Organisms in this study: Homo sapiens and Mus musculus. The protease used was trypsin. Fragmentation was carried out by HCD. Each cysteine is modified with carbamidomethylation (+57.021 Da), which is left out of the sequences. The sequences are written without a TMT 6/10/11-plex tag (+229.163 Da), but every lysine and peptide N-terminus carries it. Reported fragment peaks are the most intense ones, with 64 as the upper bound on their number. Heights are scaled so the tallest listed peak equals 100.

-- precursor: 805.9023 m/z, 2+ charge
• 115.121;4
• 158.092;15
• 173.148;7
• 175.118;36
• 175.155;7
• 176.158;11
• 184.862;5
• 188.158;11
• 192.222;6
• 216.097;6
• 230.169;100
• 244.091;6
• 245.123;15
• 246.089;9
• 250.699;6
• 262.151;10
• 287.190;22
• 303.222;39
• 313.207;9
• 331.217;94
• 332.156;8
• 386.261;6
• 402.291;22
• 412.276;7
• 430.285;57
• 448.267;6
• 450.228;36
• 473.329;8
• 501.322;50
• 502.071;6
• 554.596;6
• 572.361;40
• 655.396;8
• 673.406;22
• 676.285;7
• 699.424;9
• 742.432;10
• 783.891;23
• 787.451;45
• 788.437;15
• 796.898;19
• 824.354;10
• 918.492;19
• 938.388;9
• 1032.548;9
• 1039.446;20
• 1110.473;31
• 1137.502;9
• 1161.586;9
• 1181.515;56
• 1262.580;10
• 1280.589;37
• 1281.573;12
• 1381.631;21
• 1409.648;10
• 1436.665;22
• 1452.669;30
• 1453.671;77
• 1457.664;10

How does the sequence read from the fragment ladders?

Converting the precursor at m/z 805.9023 (2+) to neutral mass gives 1609.790 Da.

The y ladder begins at 19.018 (water plus a proton) and is read from the C-terminus:
y1 175.118: +156.100 = R
y2 262.151: +87.033 = S
y4 450.228: +188.077 = a gap consistent with G + M, or S + T
y(n) 824.354: +374.126 = a gap (residues unknown)
y(n) 938.388: +114.034 = N
y(n) 1039.446: +101.058 = T
y(n) 1110.473: +71.027 = A
y(n) 1181.515: +71.042 = A
y(n) 1280.589: +99.074 = V
From the last y ion to the whole peptide (MH+): 330.21 = T with the terminal +229.16

b series read N-terminus first; origin at a proton (1.007):
b1 331.217: +330.210 = T with the terminal +229.16
b2 430.285: +99.068 = V
b3 501.322: +71.037 = A
b4 572.361: +71.039 = A
b5 673.406: +101.045 = T
b6 787.451: +114.045 = N
b7 918.492: +131.041 = M
b8 1032.548: +114.056 = N
b9 1161.586: +129.038 = E

Sequence with mass gaps: TVAATNMNE{188.077}SR.

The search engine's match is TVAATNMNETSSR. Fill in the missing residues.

Gap 188.077 -> TS (188.080)
The peptide's calculated mass is 1609.793 Da.

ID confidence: high
Identified fragments: y(1) 175.118, y(2) 262.151, y(4) 450.228, y(7) 824.354, y(8) 938.388, y(9) 1039.446, y(10) 1110.473, y(11) 1181.515, y(12) 1280.589, b(1) 331.217, b(2) 430.285, b(3) 501.322, b(4) 572.361, b(5) 673.406, b(6) 787.451, b(7) 918.492, b(8) 1032.548, b(9) 1161.586, b(12) 1436.665, y(1)-NH3 158.092, y(2)-NH3 245.123, y(3)-NH3 332.156, y(6)-NH3 676.285, y(12)-H2O 1262.580, b(2)-H2O 412.276, b(5)-H2O 655.396, a(1) 303.222, a(2) 402.291, a(3) 473.329, prec-H2O^2+ 796.898, int(TN) 216.097, int(NE) 244.091, int(NM) 246.089, cleaved tag 230.169